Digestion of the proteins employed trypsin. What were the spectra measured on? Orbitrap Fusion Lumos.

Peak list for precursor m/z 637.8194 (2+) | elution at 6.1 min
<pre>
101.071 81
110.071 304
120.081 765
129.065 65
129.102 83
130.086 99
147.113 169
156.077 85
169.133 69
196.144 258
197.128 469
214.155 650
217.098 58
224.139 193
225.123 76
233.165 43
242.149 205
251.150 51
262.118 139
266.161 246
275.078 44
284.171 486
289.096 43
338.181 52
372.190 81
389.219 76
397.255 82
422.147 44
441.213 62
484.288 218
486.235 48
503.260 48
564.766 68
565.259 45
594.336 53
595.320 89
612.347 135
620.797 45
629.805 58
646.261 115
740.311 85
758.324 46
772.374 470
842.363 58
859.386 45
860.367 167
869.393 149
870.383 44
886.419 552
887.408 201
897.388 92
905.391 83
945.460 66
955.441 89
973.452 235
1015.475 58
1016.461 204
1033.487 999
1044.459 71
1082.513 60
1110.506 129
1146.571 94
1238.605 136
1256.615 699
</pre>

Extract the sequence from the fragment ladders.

For precursor m/z 637.8194 and charge 2+: neutral mass 1273.624 Da.

With water plus a proton (19.018) as the starting point, the y ladder from the C-terminus reads:
y1 147.113: +128.095 = K
y2 284.171: +137.058 = H
y3 397.255: +113.084 = L/I
y4 484.288: +87.033 = S
y5 612.347: +128.059 = Q
y6 772.374: +160.027 = C(+57.02)
y7 886.419: +114.045 = N
y8 1033.487: +147.068 = F
y9 1146.571: +113.084 = L/I
Last y ion to whole peptide (MH+): 128.06 = Q

b series, read from the N-terminus, beginning at a proton (1.007):
b2 242.149: +241.142 = maybe L/I + Q; order not shown
b3 389.219: +147.070 = F
b4 503.260: +114.041 = N

The assignment is QLFNC(cam)QSLHK, and calculation gives its mass as 1273.624 Da. Note that the steps do not separate L from I.

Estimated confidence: 0.99
What each peak is: 147.11 y1, 284.17 y2, 397.26 y3, 484.29 y4, 612.35 y5, 772.37 y6, 886.42 y7, 1033.49 y8, 1146.57 y9, 242.15 b2, 389.22 b3, 503.26 b4, 564.77 b9^2+, 129.10 y1-H2O, 130.09 y1-NH3, 266.16 y2-H2O, 594.34 y5-H2O, 595.32 y5-NH3, 869.39 y7-NH3, 1015.48 y8-H2O, 1016.46 y8-NH3, 224.14 b2-H2O, 225.12 b2-NH3, 372.19 b3-NH3, 486.24 b4-NH3, 646.26 b5-NH3, 860.37 b7-H2O, 973.45 b8-H2O, 1110.51 b9-H2O, 101.07 a1, 214.16 a2, 251.15 internal LH, 262.12 internal FN, 275.08 internal NC(cam), 289.10 internal C(cam)Q, 338.18 internal SLH, 422.15 internal FNC(cam), 110.07 H immonium, 120.08 F immonium